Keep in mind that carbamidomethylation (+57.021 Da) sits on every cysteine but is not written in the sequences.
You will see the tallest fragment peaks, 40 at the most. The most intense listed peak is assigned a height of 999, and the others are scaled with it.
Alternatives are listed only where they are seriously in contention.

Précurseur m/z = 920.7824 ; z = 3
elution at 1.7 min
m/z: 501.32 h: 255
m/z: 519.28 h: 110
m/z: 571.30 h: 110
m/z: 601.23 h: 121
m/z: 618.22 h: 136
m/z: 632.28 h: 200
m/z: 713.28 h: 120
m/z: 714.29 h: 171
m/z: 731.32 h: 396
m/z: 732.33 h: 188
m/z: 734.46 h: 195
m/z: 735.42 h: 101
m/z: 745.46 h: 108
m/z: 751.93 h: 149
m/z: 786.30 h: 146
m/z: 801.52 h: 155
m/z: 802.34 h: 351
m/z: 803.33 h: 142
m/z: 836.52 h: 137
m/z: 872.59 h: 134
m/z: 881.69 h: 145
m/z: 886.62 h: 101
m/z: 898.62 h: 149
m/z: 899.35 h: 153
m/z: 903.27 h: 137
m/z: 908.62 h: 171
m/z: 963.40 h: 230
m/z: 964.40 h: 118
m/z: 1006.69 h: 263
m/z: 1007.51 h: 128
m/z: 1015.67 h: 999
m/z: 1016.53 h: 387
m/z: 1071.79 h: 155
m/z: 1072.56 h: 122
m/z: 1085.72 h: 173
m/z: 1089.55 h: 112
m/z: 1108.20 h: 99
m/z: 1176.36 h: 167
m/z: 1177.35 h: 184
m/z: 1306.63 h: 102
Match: [Acetyl]-ENNFALPAVNCVGTDSINAVLETAAK
Probability correct: 0.35
Other possibilities: another sequence or form (0.65)
Fragment assignments: 519.28 y5, 632.28 y6, 731.32 y7, 802.34 y8, 618.22 b5, 899.35 b8, 713.28 b6-18 or y7-18, 714.29 b6-17 or y7-17, 1015.67 y20^2+ or b19^2+, 732.33 y7 M+1, 803.33 y8 M+1

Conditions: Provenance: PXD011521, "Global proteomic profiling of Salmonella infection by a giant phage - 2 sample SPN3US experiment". For digestion, trypsin was used. Acquisition instrument: LTQ Orbitrap Velos. Fragment m/z values are accurate only to about 0.5.